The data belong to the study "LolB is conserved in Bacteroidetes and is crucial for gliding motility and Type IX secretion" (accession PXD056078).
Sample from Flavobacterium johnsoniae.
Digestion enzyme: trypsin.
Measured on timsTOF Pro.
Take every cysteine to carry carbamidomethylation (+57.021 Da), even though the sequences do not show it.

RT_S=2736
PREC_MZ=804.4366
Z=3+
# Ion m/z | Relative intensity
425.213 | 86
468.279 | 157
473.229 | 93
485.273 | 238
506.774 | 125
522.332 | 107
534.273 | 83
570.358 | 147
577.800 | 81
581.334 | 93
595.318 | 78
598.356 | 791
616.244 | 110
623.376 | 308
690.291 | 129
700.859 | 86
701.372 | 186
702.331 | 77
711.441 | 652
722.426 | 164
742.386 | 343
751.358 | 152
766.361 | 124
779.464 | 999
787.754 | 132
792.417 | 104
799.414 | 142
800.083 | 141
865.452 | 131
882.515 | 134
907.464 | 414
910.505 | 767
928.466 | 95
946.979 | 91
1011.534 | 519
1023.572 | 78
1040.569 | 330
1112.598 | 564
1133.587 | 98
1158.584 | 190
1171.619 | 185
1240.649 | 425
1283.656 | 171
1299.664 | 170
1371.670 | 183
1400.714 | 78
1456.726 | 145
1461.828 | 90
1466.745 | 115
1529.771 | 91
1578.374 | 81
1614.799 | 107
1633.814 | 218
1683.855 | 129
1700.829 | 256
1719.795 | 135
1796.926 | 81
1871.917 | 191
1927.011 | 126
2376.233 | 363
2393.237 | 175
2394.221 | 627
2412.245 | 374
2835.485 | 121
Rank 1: DKQLILGNGTMQTTMGVTYLVK (prob. 0.90)
Elemental formula: C105H179N27O33S2 | Mass error: +11.6 ppm | Intensity explained: 59% | Bond coverage: 12 of 21 | Stretches of unproven order: D1-L4, G7-N8, G9-T10, G16-V17, Y19-K22
Annotated peaks: b(4) at 485.27, y(4) at 522.33, a(5) at 570.36, b(11)-NH3++ at 577.80, b(5)-NH3 at 581.33, b(5) at 598.36, y(5) at 623.38, b(13)++ at 700.86, b(6) at 711.44, b(14)-H2O++ at 742.39, y(7) at 779.46, b(8) at 882.52, y(17)++ at 907.46, y(8) at 910.51, y(19)-H2O++ at 1011.53, b(10) at 1040.57, y(10) at 1112.60, b(11) at 1171.62, y(11) at 1240.65, b(12) at 1299.66, b(13) at 1400.71, y(14) at 1529.77, b(15)-H2O at 1614.80, y(16) at 1700.83, b(18)-H2O at 1871.92, y(18) at 1927.01